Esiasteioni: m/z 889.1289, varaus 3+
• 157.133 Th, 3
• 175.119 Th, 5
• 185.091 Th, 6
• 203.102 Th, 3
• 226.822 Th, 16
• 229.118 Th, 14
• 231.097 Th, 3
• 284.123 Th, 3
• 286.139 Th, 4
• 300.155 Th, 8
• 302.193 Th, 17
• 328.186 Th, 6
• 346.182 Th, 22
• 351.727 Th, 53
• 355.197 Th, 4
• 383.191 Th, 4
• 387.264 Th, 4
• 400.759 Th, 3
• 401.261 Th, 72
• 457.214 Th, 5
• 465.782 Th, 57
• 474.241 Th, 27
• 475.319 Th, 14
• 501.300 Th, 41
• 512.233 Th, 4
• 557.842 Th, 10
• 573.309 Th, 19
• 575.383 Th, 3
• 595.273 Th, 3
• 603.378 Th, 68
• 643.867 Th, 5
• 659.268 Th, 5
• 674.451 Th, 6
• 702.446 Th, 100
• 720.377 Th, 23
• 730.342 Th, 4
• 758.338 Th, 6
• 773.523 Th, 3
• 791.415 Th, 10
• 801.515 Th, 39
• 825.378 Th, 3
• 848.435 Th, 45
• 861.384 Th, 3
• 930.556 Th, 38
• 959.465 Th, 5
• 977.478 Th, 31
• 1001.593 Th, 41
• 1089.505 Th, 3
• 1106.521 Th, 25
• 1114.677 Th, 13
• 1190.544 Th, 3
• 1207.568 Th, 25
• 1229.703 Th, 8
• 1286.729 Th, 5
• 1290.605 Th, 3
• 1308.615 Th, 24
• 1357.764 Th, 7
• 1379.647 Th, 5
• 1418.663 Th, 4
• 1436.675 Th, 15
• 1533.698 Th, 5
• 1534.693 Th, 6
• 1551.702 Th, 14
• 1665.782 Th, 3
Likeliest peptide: (tmtpro)-GIQVVEAIN(deam)GATTEEGAFVQGNR (99%)
PTMs: a TMTpro tag on the N-terminus and deamidation on N9; Chemical formula: C108[13C]7H186N30[15N]2O40; Matched intensity: 68%; Bond coverage: 20 of 22; Order not shown by the fragments: G1-I2, G21-N22
Ions assigned:
• 157.133 Th, 3 "?"
• 175.119 Th, 5 "y(1)"
• 185.091 Th, 6 "int. TT-H2O"
• 203.102 Th, 3 "int. TT"
• 226.822 Th, 16 "?"
• 229.118 Th, 14 "int. VE"
• 231.097 Th, 3 "int. TE"
• 284.123 Th, 3 "?"
• 286.139 Th, 4 "int. IN(deam)G"
• 300.155 Th, 8 "int. VEA"
• 302.193 Th, 17 "?"
• 328.186 Th, 6 "int. VVE"
• 346.182 Th, 22 "y(3)"
• 351.727 Th, 53 "?"
• 355.197 Th, 4 "?"
• 383.191 Th, 4 "?"
• 387.264 Th, 4 "?"
• 400.759 Th, 3 "?"
• 401.261 Th, 72 "?"
• 457.214 Th, 5 "y(4)-NH3"
• 465.782 Th, 57 "?"
• 474.241 Th, 27 "y(4)"
• 475.319 Th, 14 "b(2)"
• 501.300 Th, 41 "?"
• 512.233 Th, 4 "?"
• 557.842 Th, 10 "?"
• 573.309 Th, 19 "y(5)"
• 575.383 Th, 3 "a(3)"
• 595.273 Th, 3 "?"
• 603.378 Th, 68 "b(3)"
• 643.867 Th, 5 "?"
• 659.268 Th, 5 "?"
• 674.451 Th, 6 "a(4)"
• 702.446 Th, 100 "b(4)"
• 720.377 Th, 23 "y(6)"
• 730.342 Th, 4 "?"
• 758.338 Th, 6 "?"
• 773.523 Th, 3 "a(5)"
• 791.415 Th, 10 "y(7)"
• 801.515 Th, 39 "b(5)"
• 825.378 Th, 3 "?"
• 848.435 Th, 45 "y(8)"
• 861.384 Th, 3 "?"
• 930.556 Th, 38 "b(6)"
• 959.465 Th, 5 "y(9)-H2O"
• 977.478 Th, 31 "y(9)"
• 1001.593 Th, 41 "b(7)"
• 1089.505 Th, 3 "?"
• 1106.521 Th, 25 "y(10)"
• 1114.677 Th, 13 "b(8)"
• 1190.544 Th, 3 "y(11)-NH3"
• 1207.568 Th, 25 "y(11)"
• 1229.703 Th, 8 "b(9)"
• 1286.729 Th, 5 "b(10)"
• 1290.605 Th, 3 "y(12)-H2O"
• 1308.615 Th, 24 "y(12)"
• 1357.764 Th, 7 "b(11)"
• 1379.647 Th, 5 "y(13)"
• 1418.663 Th, 4 "y(14)-H2O"
• 1436.675 Th, 15 "y(14)"
• 1533.698 Th, 5 "y(15)-H2O"
• 1534.693 Th, 6 "y(15)-H2O M+1"
• 1551.702 Th, 14 "y(15)"
• 1665.782 Th, 3 "?"

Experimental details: The proteins were cleaved with trypsin. Data were collected on Orbitrap Fusion Lumos.